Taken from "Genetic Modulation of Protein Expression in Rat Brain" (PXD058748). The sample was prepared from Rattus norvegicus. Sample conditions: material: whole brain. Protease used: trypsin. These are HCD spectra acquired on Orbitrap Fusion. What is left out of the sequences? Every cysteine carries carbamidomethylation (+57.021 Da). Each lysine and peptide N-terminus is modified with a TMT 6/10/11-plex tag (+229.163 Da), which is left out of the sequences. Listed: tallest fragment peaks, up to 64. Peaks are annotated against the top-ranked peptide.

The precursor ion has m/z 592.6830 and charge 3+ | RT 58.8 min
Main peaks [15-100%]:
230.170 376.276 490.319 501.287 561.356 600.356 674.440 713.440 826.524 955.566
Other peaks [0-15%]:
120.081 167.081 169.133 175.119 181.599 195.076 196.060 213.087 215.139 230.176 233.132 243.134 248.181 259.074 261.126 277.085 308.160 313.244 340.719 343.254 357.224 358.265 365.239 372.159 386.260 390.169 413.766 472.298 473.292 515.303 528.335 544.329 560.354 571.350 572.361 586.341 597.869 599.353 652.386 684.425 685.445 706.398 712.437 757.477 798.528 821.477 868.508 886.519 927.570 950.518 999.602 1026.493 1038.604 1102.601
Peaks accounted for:
215.139 int IE-CO
230.170 tag ion
233.132 int M[Oxidation]L-CO
243.134 int IE
259.074 int EM[Oxidation]-H2O
261.126 int M[Oxidation]L
277.085 int EM[Oxidation]
358.265 a2
372.159 int IEM[Oxidation]-H2O
376.276 y1
386.260 b2
390.169 int IEM[Oxidation]
473.292 a3
490.319 y2
501.287 b3
544.329 y3-NH3
561.356 y3
571.350 p-CH4SO(3+)
572.361 a4
600.356 b4
674.440 y4
685.445 a5
713.440 b5
757.477 y5-CH4SO
798.528 a6
821.477 y5
826.524 b6
886.519 y6-CH4SO
927.570 a7
950.518 y6
955.566 b7
999.602 y7-CH4SO
1038.604 b8-CH4SO
1102.601 b8
Putative peptide: GVDVIIEM[Oxidation]LANK (99%)
Calculated mass: 1775.0269 Da | Precursor mass error: +0.2 ppm | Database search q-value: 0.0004 | Species: Rattus norvegicus | Measured neutral mass: 1775.027 Da